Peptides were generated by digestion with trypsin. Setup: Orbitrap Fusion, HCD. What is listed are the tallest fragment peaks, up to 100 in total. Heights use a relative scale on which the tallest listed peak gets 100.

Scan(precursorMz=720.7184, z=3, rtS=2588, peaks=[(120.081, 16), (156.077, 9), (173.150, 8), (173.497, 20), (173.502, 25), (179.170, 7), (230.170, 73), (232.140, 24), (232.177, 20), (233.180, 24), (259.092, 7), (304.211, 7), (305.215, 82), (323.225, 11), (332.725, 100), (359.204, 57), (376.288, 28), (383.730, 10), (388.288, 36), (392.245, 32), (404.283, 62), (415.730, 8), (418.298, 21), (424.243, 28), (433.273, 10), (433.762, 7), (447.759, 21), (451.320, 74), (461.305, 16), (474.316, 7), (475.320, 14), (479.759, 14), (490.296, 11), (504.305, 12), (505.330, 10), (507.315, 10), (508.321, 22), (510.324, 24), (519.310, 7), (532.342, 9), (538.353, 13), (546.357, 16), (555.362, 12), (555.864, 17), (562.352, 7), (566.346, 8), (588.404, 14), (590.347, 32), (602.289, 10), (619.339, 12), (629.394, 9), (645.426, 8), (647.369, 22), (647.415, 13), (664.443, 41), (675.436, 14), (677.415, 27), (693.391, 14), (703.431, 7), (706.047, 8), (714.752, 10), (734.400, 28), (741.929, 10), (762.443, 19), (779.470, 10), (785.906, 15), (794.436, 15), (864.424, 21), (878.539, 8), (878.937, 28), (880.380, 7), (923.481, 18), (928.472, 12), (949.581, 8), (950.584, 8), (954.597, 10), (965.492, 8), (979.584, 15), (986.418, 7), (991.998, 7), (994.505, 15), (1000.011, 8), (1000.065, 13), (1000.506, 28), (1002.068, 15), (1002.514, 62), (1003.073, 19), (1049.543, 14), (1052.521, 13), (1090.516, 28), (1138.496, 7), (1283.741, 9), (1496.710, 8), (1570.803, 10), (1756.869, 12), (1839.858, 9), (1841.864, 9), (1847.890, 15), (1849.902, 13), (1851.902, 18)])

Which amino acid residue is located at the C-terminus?
Lysine (K).

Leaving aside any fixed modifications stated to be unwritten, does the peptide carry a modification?
Yes. Mods: a TMTpro tag on the N-terminus and a TMTpro tag on K14.

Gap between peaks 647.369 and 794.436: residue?
Difference 147.067, in line with phenylalanine (F) (residue mass 147.068).

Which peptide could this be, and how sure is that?
(tmtpro)-VGEGFEEETVDGRK(tmtpro)
Posterior probability: 0.99

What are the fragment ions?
{"y1": 451.320, "y2²⁺": 304.211, "y3": 664.443, "y3²⁺": 332.725, "y4": 779.470, "y5": 878.539, "y6": 979.584, "y6²⁺": 490.296, "y8²⁺": 619.339, "y11": 1570.803, "y11²⁺": 785.906, "y13": 1756.869, "y13²⁺": 878.937, "b1": 404.283, "b2": 461.305, "b3": 590.347, "b4": 647.369, "b5": 794.436, "b6": 923.481, "b7": 1052.521, "b11": 1496.710, "y3-NH3": 647.415, "y4-NH3": 762.443, "a1": 376.288, "a3": 562.352, "imm(F)": 120.081, "tag ion": 305.215}

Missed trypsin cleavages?
Yes; the enzyme missed 1, after R13.